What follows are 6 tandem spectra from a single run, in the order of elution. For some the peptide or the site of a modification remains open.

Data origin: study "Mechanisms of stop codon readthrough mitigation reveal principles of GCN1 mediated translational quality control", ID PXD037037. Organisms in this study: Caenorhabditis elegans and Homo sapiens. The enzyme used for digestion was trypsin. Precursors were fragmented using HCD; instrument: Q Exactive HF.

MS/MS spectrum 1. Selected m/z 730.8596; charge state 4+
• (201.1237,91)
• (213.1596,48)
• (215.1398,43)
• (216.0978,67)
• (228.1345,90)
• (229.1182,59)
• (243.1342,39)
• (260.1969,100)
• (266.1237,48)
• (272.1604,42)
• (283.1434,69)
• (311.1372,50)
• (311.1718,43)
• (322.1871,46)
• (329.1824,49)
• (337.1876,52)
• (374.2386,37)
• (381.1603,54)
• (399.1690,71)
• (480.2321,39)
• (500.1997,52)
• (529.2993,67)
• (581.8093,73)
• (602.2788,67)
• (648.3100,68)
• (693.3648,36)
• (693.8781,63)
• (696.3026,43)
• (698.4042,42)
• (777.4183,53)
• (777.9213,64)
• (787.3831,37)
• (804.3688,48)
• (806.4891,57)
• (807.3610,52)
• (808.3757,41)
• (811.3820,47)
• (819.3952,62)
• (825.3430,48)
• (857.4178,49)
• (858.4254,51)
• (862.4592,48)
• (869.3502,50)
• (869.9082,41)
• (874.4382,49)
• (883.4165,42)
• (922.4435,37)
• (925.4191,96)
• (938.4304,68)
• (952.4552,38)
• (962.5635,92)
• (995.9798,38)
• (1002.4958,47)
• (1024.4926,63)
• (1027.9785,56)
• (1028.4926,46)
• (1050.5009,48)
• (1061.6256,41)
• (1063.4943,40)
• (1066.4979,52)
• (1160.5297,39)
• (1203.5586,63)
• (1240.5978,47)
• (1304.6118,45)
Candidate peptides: {"SALNTIGHASQTTGYITHQIEC[Carbamidomethyl]EM[Oxidation]LK picked at isotope +1": "confident"}
Taxon: Caenorhabditis elegans
Order taken from the database: S1-L3, N4-I6, G7-H8, S10-T12, G14-I16, C22-M24, L25-K26
Matched peaks:
• (201.1237,91) <?>
• (213.1596,48) <?>
• (215.1398,43) <?>
• (216.0978,67) <?>
• (228.1345,90) <?>
• (229.1182,59) <?>
• (243.1342,39) <?>
• (260.1969,100) <y2>
• (266.1237,48) <GHA internal>
• (272.1604,42) <b3>
• (283.1434,69) <?>
• (311.1372,50) <?>
• (311.1718,43) <LNT-H2O internal>
• (322.1871,46) <?>
• (329.1824,49) <LNT internal>
• (337.1876,52) <?>
• (374.2386,37) <?>
• (381.1603,54) <?>
• (399.1690,71) <?>
• (480.2321,39) <?>
• (500.1997,52) <?>
• (529.2993,67) <?>
• (581.8093,73) <?>
• (602.2788,67) <y9 2+>
• (648.3100,68) <?>
• (693.3648,36) <?>
• (693.8781,63) <?>
• (696.3026,43) <y5>
• (698.4042,42) <?>
• (777.4183,53) <?>
• (777.9213,64) <?>
• (787.3831,37) <y13-CH4SO 2+>
• (804.3688,48) <?>
• (806.4891,57) <?>
• (807.3610,52) <?>
• (808.3757,41) <?>
• (811.3820,47) <?>
• (819.3952,62) <y13 2+>
• (825.3430,48) <y6>
• (857.4178,49) <?>
• (858.4254,51) <?>
• (862.4592,48) <?>
• (869.3502,50) <?>
• (869.9082,41) <y14 2+>
• (874.4382,49) <y7-CH4SO>
• (883.4165,42) <y23 3+>
• (922.4435,37) <?>
• (925.4191,96) <?>
• (938.4304,68) <y7>
• (952.4552,38) <?>
• (962.5635,92) <?>
• (995.9798,38) <y17-CH4SO 2+>
• (1002.4958,47) <y8-CH4SO>
• (1024.4926,63) <?>
• (1027.9785,56) <y17 2+>
• (1028.4926,46) <?>
• (1050.5009,48) <?>
• (1061.6256,41) <?>
• (1063.4943,40) <y18 2+>
• (1066.4979,52) <y8>
• (1160.5297,39) <y20 2+>
• (1203.5586,63) <y9>
• (1240.5978,47) <y10-CH4SO>
• (1304.6118,45) <y10>

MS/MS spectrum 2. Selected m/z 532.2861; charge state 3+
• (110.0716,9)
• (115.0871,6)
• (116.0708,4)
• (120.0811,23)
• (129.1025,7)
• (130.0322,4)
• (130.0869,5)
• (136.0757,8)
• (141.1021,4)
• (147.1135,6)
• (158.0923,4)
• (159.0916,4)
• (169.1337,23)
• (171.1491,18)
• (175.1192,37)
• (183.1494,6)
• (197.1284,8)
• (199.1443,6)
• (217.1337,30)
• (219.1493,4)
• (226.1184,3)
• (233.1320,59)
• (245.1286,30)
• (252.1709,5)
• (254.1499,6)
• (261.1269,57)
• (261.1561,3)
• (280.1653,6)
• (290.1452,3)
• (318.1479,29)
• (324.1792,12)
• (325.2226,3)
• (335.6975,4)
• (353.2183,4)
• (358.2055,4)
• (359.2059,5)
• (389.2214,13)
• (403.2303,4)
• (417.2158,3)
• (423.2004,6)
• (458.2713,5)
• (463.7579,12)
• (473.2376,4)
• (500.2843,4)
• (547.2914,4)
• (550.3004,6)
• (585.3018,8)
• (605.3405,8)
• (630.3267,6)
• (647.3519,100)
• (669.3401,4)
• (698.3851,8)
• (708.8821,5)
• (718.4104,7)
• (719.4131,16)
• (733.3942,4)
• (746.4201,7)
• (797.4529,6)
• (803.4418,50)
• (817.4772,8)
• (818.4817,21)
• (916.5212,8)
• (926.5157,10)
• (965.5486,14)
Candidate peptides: {"IAERDIVQFVTM[Oxidation]R picked at isotope +1": "tentative"}
Matched peaks:
• (110.0716,9) <?>
• (115.0871,6) <?>
• (116.0708,4) <?>
• (120.0811,23) <F immonium>
• (129.1025,7) <?>
• (130.0322,4) <?>
• (130.0869,5) <?>
• (136.0757,8) <?>
• (141.1021,4) <?>
• (147.1135,6) <?>
• (158.0923,4) <y1-NH3>
• (159.0916,4) <?>
• (169.1337,23) <?>
• (171.1491,18) <?>
• (175.1192,37) <y1>
• (183.1494,6) <?>
• (197.1284,8) <?>
• (199.1443,6) <?>
• (217.1337,30) <?>
• (219.1493,4) <?>
• (226.1184,3) <?>
• (233.1320,59) <?>
• (245.1286,30) <?>
• (252.1709,5) <?>
• (254.1499,6) <?>
• (261.1269,57) <?>
• (261.1561,3) <?>
• (280.1653,6) <?>
• (290.1452,3) <?>
• (318.1479,29) <?>
• (324.1792,12) <?>
• (325.2226,3) <?>
• (335.6975,4) <?>
• (353.2183,4) <?>
• (358.2055,4) <?>
• (359.2059,5) <y3-CH4SO>
• (389.2214,13) <?>
• (403.2303,4) <?>
• (417.2158,3) <?>
• (423.2004,6) <y3>
• (458.2713,5) <y4-CH4SO>
• (463.7579,12) <?>
• (473.2376,4) <?>
• (500.2843,4) <?>
• (547.2914,4) <?>
• (550.3004,6) <?>
• (585.3018,8) <b5>
• (605.3405,8) <y5-CH4SO>
• (630.3267,6) <?>
• (647.3519,100) <?>
• (669.3401,4) <y5>
• (698.3851,8) <b6>
• (708.8821,5) <?>
• (718.4104,7) <?>
• (719.4131,16) <?>
• (733.3942,4) <?>
• (746.4201,7) <?>
• (797.4529,6) <b7>
• (803.4418,50) <?>
• (817.4772,8) <?>
• (818.4817,21) <?>
• (916.5212,8) <?>
• (926.5157,10) <?>
• (965.5486,14) <?>

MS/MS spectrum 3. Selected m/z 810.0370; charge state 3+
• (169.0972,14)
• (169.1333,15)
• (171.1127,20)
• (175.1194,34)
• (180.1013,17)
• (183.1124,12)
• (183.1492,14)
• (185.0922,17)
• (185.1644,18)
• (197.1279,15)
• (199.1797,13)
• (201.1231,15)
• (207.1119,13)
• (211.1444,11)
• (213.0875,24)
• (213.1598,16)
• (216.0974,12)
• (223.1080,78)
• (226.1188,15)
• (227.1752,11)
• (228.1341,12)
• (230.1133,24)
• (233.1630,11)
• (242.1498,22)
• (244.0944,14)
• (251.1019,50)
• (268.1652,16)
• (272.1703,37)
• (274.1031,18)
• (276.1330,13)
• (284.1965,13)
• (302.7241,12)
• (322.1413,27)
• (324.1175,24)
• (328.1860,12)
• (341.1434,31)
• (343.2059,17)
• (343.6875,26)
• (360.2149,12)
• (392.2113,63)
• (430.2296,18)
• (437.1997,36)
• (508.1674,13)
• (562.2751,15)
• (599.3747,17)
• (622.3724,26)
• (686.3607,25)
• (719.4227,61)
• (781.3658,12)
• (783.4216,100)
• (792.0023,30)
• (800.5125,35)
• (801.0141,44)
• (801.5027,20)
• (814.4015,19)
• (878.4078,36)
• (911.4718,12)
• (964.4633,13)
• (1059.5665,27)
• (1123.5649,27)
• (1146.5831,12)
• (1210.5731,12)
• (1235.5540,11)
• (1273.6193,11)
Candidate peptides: {"SYAYNDDLFQSPDQPPM[Oxidation]VAPR picked at isotope +1": "fairly confident", "SYAYNDDLFQSPDQPP[Oxidation]MVAPR picked at isotope +1": "doubtful"}
Taxon: Caenorhabditis elegans
Order taken from the database: S1-Y2, Y4-Q10, P12-D13, P16-V18
Matched peaks, taking the likeliest candidate:
• (169.0972,14) <?>
• (169.1333,15) <?>
• (171.1127,20) <?>
• (175.1194,34) <y1>
• (180.1013,17) <?>
• (183.1124,12) <?>
• (183.1492,14) <?>
• (185.0922,17) <?>
• (185.1644,18) <?>
• (197.1279,15) <?>
• (199.1797,13) <?>
• (201.1231,15) <?>
• (207.1119,13) <?>
• (211.1444,11) <?>
• (213.0875,24) <?>
• (213.1598,16) <?>
• (216.0974,12) <?>
• (223.1080,78) <a2>
• (226.1188,15) <?>
• (227.1752,11) <?>
• (228.1341,12) <?>
• (230.1133,24) <?>
• (233.1630,11) <?>
• (242.1498,22) <?>
• (244.0944,14) <?>
• (251.1019,50) <b2>
• (268.1652,16) <VAP internal>
• (272.1703,37) <y2>
• (274.1031,18) <?>
• (276.1330,13) <?>
• (284.1965,13) <?>
• (302.7241,12) <?>
• (322.1413,27) <b3>
• (324.1175,24) <?>
• (328.1860,12) <?>
• (341.1434,31) <PDQ internal>
• (343.2059,17) <y3>
• (343.6875,26) <y6 2+>
• (360.2149,12) <y7-CH4SO 2+>
• (392.2113,63) <y7 2+>
• (430.2296,18) <?>
• (437.1997,36) <?>
• (508.1674,13) <YNDD internal>
• (562.2751,15) <y10 2+>
• (599.3747,17) <?>
• (622.3724,26) <?>
• (686.3607,25) <y6>
• (719.4227,61) <?>
• (781.3658,12) <?>
• (783.4216,100) <y7>
• (792.0023,30) <?>
• (800.5125,35) <?>
• (801.0141,44) <?>
• (801.5027,20) <?>
• (814.4015,19) <?>
• (878.4078,36) <?>
• (911.4718,12) <y8>
• (964.4633,13) <?>
• (1059.5665,27) <?>
• (1123.5649,27) <y10>
• (1146.5831,12) <y11-CH4SO>
• (1210.5731,12) <y11>
• (1235.5540,11) <?>
• (1273.6193,11) <?>

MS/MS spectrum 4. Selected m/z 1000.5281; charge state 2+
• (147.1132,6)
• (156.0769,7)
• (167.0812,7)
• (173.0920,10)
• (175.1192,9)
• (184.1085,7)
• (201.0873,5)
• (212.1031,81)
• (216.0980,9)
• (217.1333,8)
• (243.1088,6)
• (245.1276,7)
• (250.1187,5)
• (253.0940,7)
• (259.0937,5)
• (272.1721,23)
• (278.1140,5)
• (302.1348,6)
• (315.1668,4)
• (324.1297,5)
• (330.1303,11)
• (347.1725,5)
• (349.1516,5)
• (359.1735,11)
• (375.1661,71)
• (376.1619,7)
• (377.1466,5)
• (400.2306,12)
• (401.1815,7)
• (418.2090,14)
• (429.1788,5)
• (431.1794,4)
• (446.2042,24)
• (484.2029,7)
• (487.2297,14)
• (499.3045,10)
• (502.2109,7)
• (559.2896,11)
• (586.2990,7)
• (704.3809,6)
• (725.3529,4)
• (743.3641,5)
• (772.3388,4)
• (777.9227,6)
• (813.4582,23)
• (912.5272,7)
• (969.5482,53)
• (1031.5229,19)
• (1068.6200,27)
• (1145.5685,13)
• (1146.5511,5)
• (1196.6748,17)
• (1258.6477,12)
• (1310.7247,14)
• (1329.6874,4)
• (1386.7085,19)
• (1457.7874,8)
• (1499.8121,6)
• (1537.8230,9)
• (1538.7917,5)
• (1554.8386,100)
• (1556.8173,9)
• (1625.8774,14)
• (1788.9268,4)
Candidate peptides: {"PNYAPFNQVGVSNIVQPR": "confident"}
Taxon: Caenorhabditis elegans
Order taken from the database: P1-N2, S12-I14
Matched peaks:
• (147.1132,6) <?>
• (156.0769,7) <?>
• (167.0812,7) <?>
• (173.0920,10) <?>
• (175.1192,9) <y1>
• (184.1085,7) <a2>
• (201.0873,5) <?>
• (212.1031,81) <b2>
• (216.0980,9) <?>
• (217.1333,8) <PF-CO internal>
• (243.1088,6) <NQ internal>
• (245.1276,7) <PF internal>
• (250.1187,5) <NY-CO internal>
• (253.0940,7) <?>
• (259.0937,5) <?>
• (272.1721,23) <y2>
• (278.1140,5) <NY internal>
• (302.1348,6) <?>
• (315.1668,4) <SNI internal>
• (324.1297,5) <?>
• (330.1303,11) <?>
• (347.1725,5) <a3>
• (349.1516,5) <NYA internal>
• (359.1735,11) <PFN internal>
• (375.1661,71) <b3>
• (376.1619,7) <?>
• (377.1466,5) <?>
• (400.2306,12) <y3>
• (401.1815,7) <?>
• (418.2090,14) <a4>
• (429.1788,5) <b4-NH3>
• (431.1794,4) <?>
• (446.2042,24) <b4>
• (484.2029,7) <?>
• (487.2297,14) <PFNQ internal>
• (499.3045,10) <y4>
• (502.2109,7) <?>
• (559.2896,11) <?>
• (586.2990,7) <PFNQV internal>
• (704.3809,6) <?>
• (725.3529,4) <?>
• (743.3641,5) <?>
• (772.3388,4) <?>
• (777.9227,6) <y14 2+>
• (813.4582,23) <y7>
• (912.5272,7) <y8>
• (969.5482,53) <y9>
• (1031.5229,19) <?>
• (1068.6200,27) <y10>
• (1145.5685,13) <?>
• (1146.5511,5) <?>
• (1196.6748,17) <y11>
• (1258.6477,12) <?>
• (1310.7247,14) <y12>
• (1329.6874,4) <?>
• (1386.7085,19) <?>
• (1457.7874,8) <y13>
• (1499.8121,6) <?>
• (1537.8230,9) <y14-NH3>
• (1538.7917,5) <?>
• (1554.8386,100) <y14>
• (1556.8173,9) <?>
• (1625.8774,14) <y15>
• (1788.9268,4) <y16>

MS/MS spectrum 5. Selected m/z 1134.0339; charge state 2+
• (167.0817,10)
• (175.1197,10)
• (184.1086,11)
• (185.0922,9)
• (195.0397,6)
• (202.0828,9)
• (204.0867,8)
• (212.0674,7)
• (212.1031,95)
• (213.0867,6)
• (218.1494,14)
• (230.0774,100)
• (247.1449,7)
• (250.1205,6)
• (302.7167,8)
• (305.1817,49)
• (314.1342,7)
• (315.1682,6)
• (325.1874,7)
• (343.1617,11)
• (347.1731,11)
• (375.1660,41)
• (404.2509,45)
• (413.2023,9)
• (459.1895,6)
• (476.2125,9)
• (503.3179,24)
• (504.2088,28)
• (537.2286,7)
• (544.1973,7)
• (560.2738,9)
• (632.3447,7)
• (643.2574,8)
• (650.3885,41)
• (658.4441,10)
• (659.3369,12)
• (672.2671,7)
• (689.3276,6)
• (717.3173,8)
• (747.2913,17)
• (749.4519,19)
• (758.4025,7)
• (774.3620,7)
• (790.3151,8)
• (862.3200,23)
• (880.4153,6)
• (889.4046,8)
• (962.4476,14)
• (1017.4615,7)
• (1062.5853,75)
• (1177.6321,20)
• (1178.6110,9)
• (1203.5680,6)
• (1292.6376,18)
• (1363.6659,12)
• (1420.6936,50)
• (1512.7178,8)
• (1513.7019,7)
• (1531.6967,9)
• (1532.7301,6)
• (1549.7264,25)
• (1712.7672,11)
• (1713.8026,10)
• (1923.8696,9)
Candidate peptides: {"DNLPNYEGADDPSEVFVVSAK picked at isotope +1": "confident"}
Taxon: Caenorhabditis elegans
Order taken from the database: D1-N2, P4-N5, P12-E14, A20-K21
Matched peaks:
• (167.0817,10) <PS-H2O internal>
• (175.1197,10) <?>
• (184.1086,11) <PN-CO internal>
• (185.0922,9) <PS internal>
• (195.0397,6) <?>
• (202.0828,9) <a2>
• (204.0867,8) <?>
• (212.0674,7) <b2-H2O>
• (212.1031,95) <PN internal>
• (213.0867,6) <DP internal>
• (218.1494,14) <y2>
• (230.0774,100) <b2>
• (247.1449,7) <VF internal>
• (250.1205,6) <?>
• (302.7167,8) <?>
• (305.1817,49) <y3>
• (314.1342,7) <PSE internal>
• (315.1682,6) <a3>
• (325.1874,7) <NLP internal>
• (343.1617,11) <b3>
• (347.1731,11) <?>
• (375.1660,41) <PNY internal>
• (404.2509,45) <y4>
• (413.2023,9) <PSEV internal>
• (459.1895,6) <?>
• (476.2125,9) <?>
• (503.3179,24) <y5>
• (504.2088,28) <PNYE internal>
• (537.2286,7) <b5-NH3>
• (544.1973,7) <?>
• (560.2738,9) <PSEVF internal>
• (632.3447,7) <?>
• (643.2574,8) <?>
• (650.3885,41) <y6>
• (658.4441,10) <?>
• (659.3369,12) <PSEVFV internal>
• (672.2671,7) <?>
• (689.3276,6) <a6>
• (717.3173,8) <b6>
• (747.2913,17) <?>
• (749.4519,19) <y7>
• (758.4025,7) <?>
• (774.3620,7) <?>
• (790.3151,8) <?>
• (862.3200,23) <?>
• (880.4153,6) <?>
• (889.4046,8) <?>
• (962.4476,14) <y18 2+>
• (1017.4615,7) <?>
• (1062.5853,75) <y10>
• (1177.6321,20) <?>
• (1178.6110,9) <?>
• (1203.5680,6) <?>
• (1292.6376,18) <y12>
• (1363.6659,12) <y13>
• (1420.6936,50) <y14>
• (1512.7178,8) <?>
• (1513.7019,7) <?>
• (1531.6967,9) <?>
• (1532.7301,6) <y15-NH3>
• (1549.7264,25) <y15>
• (1712.7672,11) <y16>
• (1713.8026,10) <?>
• (1923.8696,9) <y18>

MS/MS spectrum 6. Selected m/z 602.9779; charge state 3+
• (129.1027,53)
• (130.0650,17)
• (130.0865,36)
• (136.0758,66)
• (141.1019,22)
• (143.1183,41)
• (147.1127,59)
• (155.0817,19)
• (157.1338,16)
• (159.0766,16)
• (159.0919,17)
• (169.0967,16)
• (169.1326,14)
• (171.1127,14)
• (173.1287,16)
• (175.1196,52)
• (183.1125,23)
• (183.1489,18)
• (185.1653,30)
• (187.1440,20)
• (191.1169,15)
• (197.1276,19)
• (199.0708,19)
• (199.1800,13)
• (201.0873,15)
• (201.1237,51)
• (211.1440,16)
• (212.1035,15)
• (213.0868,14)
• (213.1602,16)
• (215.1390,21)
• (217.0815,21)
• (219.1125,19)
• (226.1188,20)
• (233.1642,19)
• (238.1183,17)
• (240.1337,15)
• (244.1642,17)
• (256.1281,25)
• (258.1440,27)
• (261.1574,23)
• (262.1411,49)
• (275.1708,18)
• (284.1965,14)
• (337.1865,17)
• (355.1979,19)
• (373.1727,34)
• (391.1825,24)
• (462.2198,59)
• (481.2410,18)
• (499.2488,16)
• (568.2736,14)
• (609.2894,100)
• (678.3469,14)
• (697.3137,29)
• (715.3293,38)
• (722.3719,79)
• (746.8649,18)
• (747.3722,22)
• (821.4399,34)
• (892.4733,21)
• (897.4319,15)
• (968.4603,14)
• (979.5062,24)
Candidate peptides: {"PGTVGSSELSAVIFAEDK": "confident"}
Taxon: Caenorhabditis elegans
Order taken from the database: P1-G2, G5-S6, S7-E8
Matched peaks:
• (129.1027,53) <y1-H2O>
• (130.0650,17) <?>
• (130.0865,36) <y1-NH3>
• (136.0758,66) <?>
• (141.1019,22) <?>
• (143.1183,41) <AV-CO internal>
• (147.1127,59) <y1>
• (155.0817,19) <b2>
• (157.1338,16) <?>
• (159.0766,16) <GT internal>
• (159.0919,17) <?>
• (169.0967,16) <?>
• (169.1326,14) <?>
• (171.1127,14) <AV internal>
• (173.1287,16) <TV-CO internal>
• (175.1196,52) <?>
• (183.1125,23) <TV-H2O internal>
• (183.1489,18) <?>
• (185.1653,30) <VI-CO internal>
• (187.1440,20) <?>
• (191.1169,15) <FA-CO internal>
• (197.1276,19) <?>
• (199.0708,19) <SE-H2O internal>
• (199.1800,13) <?>
• (201.0873,15) <AE internal>
• (201.1237,51) <TV internal>
• (211.1440,16) <?>
• (212.1035,15) <?>
• (213.0868,14) <?>
• (213.1602,16) <VI internal>
• (215.1390,21) <?>
• (217.0815,21) <SE internal>
• (219.1125,19) <FA internal>
• (226.1188,20) <?>
• (233.1642,19) <IF-CO internal>
• (238.1183,17) <b3-H2O>
• (240.1337,15) <GTV-H2O internal>
• (244.1642,17) <?>
• (256.1281,25) <b3>
• (258.1440,27) <GTV internal>
• (261.1574,23) <IF internal>
• (262.1411,49) <y2>
• (275.1708,18) <?>
• (284.1965,14) <AVI internal>
• (337.1865,17) <b4-H2O>
• (355.1979,19) <b4>
• (373.1727,34) <y3-H2O>
• (391.1825,24) <y3>
• (462.2198,59) <y4>
• (481.2410,18) <b6-H2O>
• (499.2488,16) <b6>
• (568.2736,14) <b7-H2O>
• (609.2894,100) <y5>
• (678.3469,14) <?>
• (697.3137,29) <b8-H2O>
• (715.3293,38) <b8>
• (722.3719,79) <y6>
• (746.8649,18) <?>
• (747.3722,22) <?>
• (821.4399,34) <y7>
• (892.4733,21) <y8>
• (897.4319,15) <b10-H2O>
• (968.4603,14) <b11-H2O>
• (979.5062,24) <y9>